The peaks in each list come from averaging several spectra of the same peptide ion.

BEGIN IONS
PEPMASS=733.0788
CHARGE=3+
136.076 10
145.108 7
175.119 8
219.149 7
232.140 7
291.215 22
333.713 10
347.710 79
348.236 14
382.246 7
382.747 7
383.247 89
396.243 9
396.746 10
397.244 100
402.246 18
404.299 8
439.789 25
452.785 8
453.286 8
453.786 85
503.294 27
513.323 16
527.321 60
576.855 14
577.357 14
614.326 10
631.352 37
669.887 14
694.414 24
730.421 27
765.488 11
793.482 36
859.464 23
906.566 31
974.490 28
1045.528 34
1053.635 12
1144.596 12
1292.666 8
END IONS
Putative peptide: (itraq4)-K(itraq4)YNVLFVADEVQTGLGR
Confidence: 0.99
Runners-up: none
Modifications: an iTRAQ 4-plex tag on the N-terminus and an iTRAQ 4-plex tag on K1
Elemental formula: C94[13C]6H161N25[15N]2O28
Theoretical neutral mass: 2196.2146 Da
Share of listed intensity explained: 75%
Bond coverage: 13 of 16
Marked peaks: 397.244 is b4^2+, 453.786 is b5^2+, 347.710 is b3^2+, 527.321 is b6^2+, 631.352 is y6, 793.482 is b4, 1045.528 is y10, 906.566 is b5, 974.490 is y9, 730.421 is y7, 503.294 is y5, 694.414 is b3, 859.464 is y8, 402.246 is y4, 577.357 is b7^2+ 13C, 669.887 is b9^2+, 576.855 is b7^2+, 1144.596 is y11, 1053.635 is b6, 765.488 is a4, 136.076 is immonium Y, 614.326 is y6-NH3, 175.119 is y1, 145.108 is cleaved tag, 232.140 is y2

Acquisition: The sample was taken from Plasmodium falciparum. The fragments were produced by HCD.